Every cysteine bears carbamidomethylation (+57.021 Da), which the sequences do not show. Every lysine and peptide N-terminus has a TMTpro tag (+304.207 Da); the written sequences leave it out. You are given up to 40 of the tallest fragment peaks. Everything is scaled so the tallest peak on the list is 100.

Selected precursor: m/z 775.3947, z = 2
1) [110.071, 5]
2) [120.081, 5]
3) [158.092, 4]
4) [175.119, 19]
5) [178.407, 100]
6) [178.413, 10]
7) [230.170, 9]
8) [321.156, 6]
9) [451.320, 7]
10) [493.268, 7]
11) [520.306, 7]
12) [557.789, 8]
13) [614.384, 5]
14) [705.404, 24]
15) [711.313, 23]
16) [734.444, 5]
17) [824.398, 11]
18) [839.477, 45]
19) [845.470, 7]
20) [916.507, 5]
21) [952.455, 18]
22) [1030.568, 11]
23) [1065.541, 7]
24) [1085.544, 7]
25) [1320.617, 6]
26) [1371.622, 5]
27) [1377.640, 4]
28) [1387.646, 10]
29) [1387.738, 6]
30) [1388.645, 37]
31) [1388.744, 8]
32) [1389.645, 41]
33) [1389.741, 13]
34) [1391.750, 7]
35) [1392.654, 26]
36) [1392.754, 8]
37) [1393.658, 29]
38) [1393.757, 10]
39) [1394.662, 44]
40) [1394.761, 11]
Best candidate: CMDLQLFYR
Assignment confidence: 99%
PTMs: only the fixed ones | Elemental formula: C63[13C]7H109N15[15N]2O18S2 | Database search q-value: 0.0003 | Protein match: Spectrin alpha chain, non-erythrocytic 1 (SPTAN1, Q13813) | Protein positions: 466-474 | Peptide ends: one end was not made by the enzyme | Residues whose order the peaks leave open: M2-D3, F7-Y8
Matched peaks: 839.477 = y6, 711.313 = b3, 175.119 = y1, 952.455 = b5, 824.398 = b4, 1065.541 = b6, 1085.544 = y8, 321.156 = y2-NH3, 120.081 = imm F, 158.092 = y1-NH3

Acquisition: The sample derives from Homo sapiens. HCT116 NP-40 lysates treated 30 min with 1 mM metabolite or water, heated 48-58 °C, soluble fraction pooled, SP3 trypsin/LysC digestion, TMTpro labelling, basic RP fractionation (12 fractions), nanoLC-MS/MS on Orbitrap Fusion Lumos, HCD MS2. The sample: strain: HCT116; material: cell lysate; extract: soluble fraction after 48-58 °C heat gradient; multiplexed treatments: water control, O-acetyl-ADP-ribose, ADP-ribose, nicotinamide, NAD, AMP (1 mM each). The digestion used trypsin. The mass spectrometer used was Orbitrap Fusion Lumos, with HCD as the fragmentation method.